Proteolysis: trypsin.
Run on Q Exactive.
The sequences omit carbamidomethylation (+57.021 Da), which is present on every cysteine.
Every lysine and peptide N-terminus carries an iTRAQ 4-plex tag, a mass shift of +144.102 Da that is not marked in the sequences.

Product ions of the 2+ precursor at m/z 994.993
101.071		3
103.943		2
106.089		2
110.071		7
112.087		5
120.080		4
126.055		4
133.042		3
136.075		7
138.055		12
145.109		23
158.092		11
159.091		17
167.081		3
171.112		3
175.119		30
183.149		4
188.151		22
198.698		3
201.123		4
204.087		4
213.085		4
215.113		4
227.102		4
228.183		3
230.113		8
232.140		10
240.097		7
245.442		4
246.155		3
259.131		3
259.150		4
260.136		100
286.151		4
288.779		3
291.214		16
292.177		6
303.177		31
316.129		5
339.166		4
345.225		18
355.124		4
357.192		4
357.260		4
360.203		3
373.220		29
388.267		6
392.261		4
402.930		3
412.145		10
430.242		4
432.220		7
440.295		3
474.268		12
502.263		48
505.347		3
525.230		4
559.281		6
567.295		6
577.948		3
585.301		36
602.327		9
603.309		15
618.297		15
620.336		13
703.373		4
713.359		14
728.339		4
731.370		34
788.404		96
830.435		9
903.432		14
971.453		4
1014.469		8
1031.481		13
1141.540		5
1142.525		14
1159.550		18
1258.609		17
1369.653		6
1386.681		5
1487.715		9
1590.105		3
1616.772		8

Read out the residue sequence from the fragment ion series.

The precursor ion at m/z 994.993 carries charge 2+, so its neutral mass is 1987.971 Da.

y series, C-terminal end first, starting from the mass of water plus a proton (19.018):
y1 175.119: +156.101 = R
y2 232.140: +57.021 = G
y3 303.177: +71.037 = A
y4 432.220: +129.043 = E
y5 618.297: +186.077 = W
y7 788.404: +170.107 = tentatively A + V, or G + L/I, order unknown
y8 903.432: +115.028 = D
y9 1031.481: +128.049 = Q
y10 1159.550: +128.069 = Q
y12 1386.681: +227.131 = tentatively A + R, or L/I + N, or Q + V, order unknown
y13 1487.715: +101.034 = T
y14 1616.772: +129.057 = E
What is left from the last y ion to MH+: 372.21 = tentatively D + L/I, or E + V, or M + P, or N + N, after taking off the terminal +144.10, order unknown

Start at 1.007 (a proton) and follow the b series from the N-terminus:
b1 260.136: +259.129 = D with the terminal +144.10
b2 373.220: +113.084 = L/I
b3 502.263: +129.043 = E
b4 603.309: +101.046 = T
b5 731.370: +128.061 = Q
b6 830.435: +99.065 = V
b 1258.609: +428.174 = an open gap

Joining the ladders at b 1258.609 and y 788.404: 57.03 = G
Joining the ladders at b 1258.609 and y 618.297: 113.08 = L/I

So the match is DIETQVQQDGLWEAGR, and its mass works out to 1987.972 Da. Note that the steps do not separate L from I.

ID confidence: high, 99%
Marked peaks: 175.12: y1 +R, 232.14: y2 +G, 303.18: y3 +A, 432.22: y4 +E, 618.30: y5 +W, 788.40: y7 +GL, 903.43: y8 +D, 1031.48: y9 +Q, 1159.55: y10 +Q, 1386.68: y12 +QV, 1487.72: y13 +T, 1616.77: y14 +E, 260.14: b1 +D, 373.22: b2 +I, 502.26: b3 +E, 603.31: b4 +T, 731.37: b5 +Q, 830.44: b6 +V, 1258.61: b10, 158.09: y1-NH3, 215.11: y2-NH3, 286.15: y3-NH3, 1014.47: y9-NH3, 1141.54: y10-H2O, 1142.53: y10-NH3, 1369.65: y12-NH3, 585.30: b4-H2O, 713.36: b5-H2O, 345.23: a2, 474.27: a3, 703.37: a5, 171.11: GL internal, 230.11: TQ internal, 316.13: WE internal, 357.19: GLW internal, 101.07: imm Q, 112.09: imm R-NH3, 159.09: imm W, 145.11: cleaved tag